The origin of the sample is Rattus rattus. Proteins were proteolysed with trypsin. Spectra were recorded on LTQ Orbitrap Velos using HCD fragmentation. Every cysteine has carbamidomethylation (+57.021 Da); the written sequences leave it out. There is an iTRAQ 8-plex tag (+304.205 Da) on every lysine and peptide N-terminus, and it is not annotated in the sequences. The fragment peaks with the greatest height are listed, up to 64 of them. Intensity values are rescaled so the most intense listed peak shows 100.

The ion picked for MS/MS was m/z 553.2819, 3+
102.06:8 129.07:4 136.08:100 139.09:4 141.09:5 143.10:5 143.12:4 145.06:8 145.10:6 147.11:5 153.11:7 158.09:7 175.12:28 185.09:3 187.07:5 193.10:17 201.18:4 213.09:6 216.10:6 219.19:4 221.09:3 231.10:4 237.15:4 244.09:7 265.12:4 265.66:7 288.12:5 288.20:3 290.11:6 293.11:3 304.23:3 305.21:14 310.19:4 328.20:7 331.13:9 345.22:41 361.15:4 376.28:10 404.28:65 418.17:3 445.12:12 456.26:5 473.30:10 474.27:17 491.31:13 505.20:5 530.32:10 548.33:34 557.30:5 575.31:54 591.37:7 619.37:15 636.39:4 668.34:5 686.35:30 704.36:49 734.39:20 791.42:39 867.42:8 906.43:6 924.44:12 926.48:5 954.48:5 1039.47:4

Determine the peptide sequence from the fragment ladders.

The precursor at m/z 553.2819, charge 3+, has a neutral mass of 1656.824 Da.

y ladder as read from the C-terminus, with water plus a proton (19.018) as the base:
y1 175.12: +156.10 = R
y2 288.20: +113.08 = L/I
y3 345.22: +57.02 = G
y4 474.27: +129.05 = E
y5 575.31: +101.04 = T
y6 704.36: +129.05 = E
y7 867.42: +163.06 = Y
y8 924.44: +57.02 = G
y9 1039.47: +115.03 = D
End of the y ladder to MH+: 618.36 = possibly Q + W, after taking off the terminal +304.21

b series, read from the N-terminus, starting from a proton (1.007):
b1 404.28: +403.27 = V with the terminal +304.21
b2 491.31: +87.03 = S
b3 548.33: +57.02 = G
b4 619.37: +71.04 = A
b5 734.39: +115.02 = D
b6 791.42: +57.03 = G
b7 954.48: +163.06 = Y

The peptide comes out as VSGADGYETEGIR, calculated mass 1656.826 Da. These steps cannot tell L from I.

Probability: 0.99
Peak identities: {"102.06": "imm E", "129.07": "internal GA", "136.08": "imm Y", "145.06": "internal SG", "158.09": "y1-17", "175.12": "y1", "187.07": "internal AD", "193.10": "internal GY-28", "213.09": "internal ET-18", "216.10": "internal SGA", "221.09": "internal GY", "231.10": "internal ET", "244.09": "internal GAD", "265.12": "internal YE-28", "288.12": "internal TEG", "288.20": "y2", "293.11": "internal YE", "305.21": "whole tag", "328.20": "y3-17", "331.13": "internal SGAD", "345.22": "y3", "376.28": "a1", "404.28": "b1", "456.26": "y4-18", "473.30": "b2-18", "474.27": "y4", "491.31": "b2", "530.32": "b3-18", "548.33": "b3", "557.30": "y5-18", "575.31": "y5", "591.37": "a4", "619.37": "b4", "686.35": "y6-18", "704.36": "y6", "734.39": "b5", "791.42": "b6", "867.42": "y7", "906.43": "y8-18", "924.44": "y8", "926.48": "a7", "954.48": "b7", "1039.47": "y9"}